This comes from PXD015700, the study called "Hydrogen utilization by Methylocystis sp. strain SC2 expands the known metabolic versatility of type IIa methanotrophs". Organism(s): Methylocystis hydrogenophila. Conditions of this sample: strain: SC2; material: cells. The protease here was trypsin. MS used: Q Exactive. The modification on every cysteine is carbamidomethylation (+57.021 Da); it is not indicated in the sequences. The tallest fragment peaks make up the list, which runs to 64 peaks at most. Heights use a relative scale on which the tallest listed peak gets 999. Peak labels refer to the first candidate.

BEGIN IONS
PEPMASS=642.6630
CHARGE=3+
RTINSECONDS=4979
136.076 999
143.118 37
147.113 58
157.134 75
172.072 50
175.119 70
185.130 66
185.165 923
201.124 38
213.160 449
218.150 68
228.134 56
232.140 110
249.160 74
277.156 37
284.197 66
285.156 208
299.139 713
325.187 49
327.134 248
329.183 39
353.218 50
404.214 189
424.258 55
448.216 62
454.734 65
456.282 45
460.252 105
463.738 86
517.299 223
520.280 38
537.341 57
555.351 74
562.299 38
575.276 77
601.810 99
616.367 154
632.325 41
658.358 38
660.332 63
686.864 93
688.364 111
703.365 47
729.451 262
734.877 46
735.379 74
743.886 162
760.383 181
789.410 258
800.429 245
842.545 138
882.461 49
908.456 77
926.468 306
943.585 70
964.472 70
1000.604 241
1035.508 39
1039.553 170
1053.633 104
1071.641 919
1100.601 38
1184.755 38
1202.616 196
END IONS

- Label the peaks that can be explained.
  175.119 (y1); 232.140 (y2); 460.252 (y4); 575.276 (y5); 688.364 (y6); 789.410 (y7); 926.468 (y8); 463.738 (y8^2); 1039.553 (y9); 520.280 (y9^2); 1202.616 (y10); 601.810 (y10^2); 658.358 (y11^2); 686.864 (y12^2); 743.886 (y13^2); 800.429 (y14^2); 327.134 (b2); 908.456 (y8-H2O); 454.734 (y8-H2O^2); 734.877 (y13-H2O^2); 735.379 (y13-NH3^2); 299.139 (a2); 172.072 (int. NG); 228.134 (int. LN); 249.160 (int. YL-CO); 277.156 (int. YL); 285.156 (int. LNG); 448.216 (int. YLNG); 136.076 (immonium Y)

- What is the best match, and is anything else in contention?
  {"YYLNGIYLHTLDVEGR": "very high"}

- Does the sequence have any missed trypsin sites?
  Missed cleavages: none.

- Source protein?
  Beta sliding clamp (F7D13_08615, A0ABX6EIX3, Methylocystis rosea), residues 154 to 169; number of other genes with the same peptide: 1.

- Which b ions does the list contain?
  b2.